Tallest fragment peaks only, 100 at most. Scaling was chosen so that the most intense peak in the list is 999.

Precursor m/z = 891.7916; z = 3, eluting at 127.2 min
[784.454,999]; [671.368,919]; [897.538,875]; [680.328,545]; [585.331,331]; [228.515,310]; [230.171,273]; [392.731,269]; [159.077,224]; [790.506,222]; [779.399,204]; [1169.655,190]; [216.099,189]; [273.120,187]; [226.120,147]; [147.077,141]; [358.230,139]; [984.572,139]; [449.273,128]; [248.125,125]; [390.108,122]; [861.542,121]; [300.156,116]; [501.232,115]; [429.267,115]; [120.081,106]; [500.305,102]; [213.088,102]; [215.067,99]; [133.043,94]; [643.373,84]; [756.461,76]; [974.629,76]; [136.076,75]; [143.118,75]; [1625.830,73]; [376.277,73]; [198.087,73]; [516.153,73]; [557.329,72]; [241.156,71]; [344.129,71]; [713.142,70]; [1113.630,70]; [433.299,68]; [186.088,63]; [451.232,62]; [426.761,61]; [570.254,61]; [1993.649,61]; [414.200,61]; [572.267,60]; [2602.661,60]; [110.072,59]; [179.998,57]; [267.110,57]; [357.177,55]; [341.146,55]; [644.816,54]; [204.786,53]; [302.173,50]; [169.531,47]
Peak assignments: 147.077 y2, 248.125 y3, 358.230 b1, 429.267 b2, 500.305 b3, 557.329 b4, 671.368 b5, 784.454 b6, 897.538 b7, 984.572 b8, 1169.655 b10, 643.373 a5, 756.461 a6, 273.120 internal SQG, 300.156 internal IDA, 302.173 internal SLT, 357.177 internal GIDA, 390.108 internal C[+57.0215]GGD, 414.200 internal QGID, 133.043 imm. C(cam), 230.171 intact tag
Candidate: [+229.1629]-QAAGNLISQGIDALVVC[+57.0215]GGDGSLTGA
Reliability: 0.90
Modifications: a TMT 6/10/11-plex tag on the N-terminus and carbamidomethylation on C17
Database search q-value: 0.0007
Protein: ATP-dependent 6-phosphofructokinase subunit alpha (PFK1, P16861)
Residues: 290-315
Organism: Saccharomyces cerevisiae
Cleavage: one end was not made by the enzyme
Residues the ladder does not order: Q9-G10, I11-L23, G25-A26

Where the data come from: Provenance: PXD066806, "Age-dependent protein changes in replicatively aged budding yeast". Sample species: Saccharomyces cerevisiae. Sample details: strain: BY4743 (diploid); material: isolated nuclei. Protein cleavage by trypsin. Instrument used: Q Exactive.